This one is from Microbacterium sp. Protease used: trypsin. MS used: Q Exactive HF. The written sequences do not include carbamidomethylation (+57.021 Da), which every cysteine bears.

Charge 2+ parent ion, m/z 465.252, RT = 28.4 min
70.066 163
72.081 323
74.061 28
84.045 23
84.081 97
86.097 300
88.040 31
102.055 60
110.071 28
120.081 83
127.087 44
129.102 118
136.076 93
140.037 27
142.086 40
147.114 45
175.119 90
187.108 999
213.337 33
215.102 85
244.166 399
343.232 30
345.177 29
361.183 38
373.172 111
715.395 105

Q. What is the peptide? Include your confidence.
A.
1. DVGTDVVPK (99%)

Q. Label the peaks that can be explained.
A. 147.114 = y(1)+ | 244.166 = y(2)+ | 343.232 = y(3)+ | 715.395 = y(7)+ | 215.102 = b(2)+ | 373.172 = b(4)+ | 129.102 = y(1)-H2O+ | 88.040 = a(1)+ | 187.108 = a(2)+ | 345.177 = a(4)+ | 70.066 = immonium P | 72.081 = immonium V | 74.061 = immonium T | 84.081 = immonium K-NH3

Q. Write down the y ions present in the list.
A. y1, y2, y3 and y7.

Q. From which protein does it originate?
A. non-specific serine/threonine protein kinase (MLI01_16210, A0A4Y4B522, Microbacterium maritypicum), residues 454 to 462 (other genes whose proteins hold it: 1).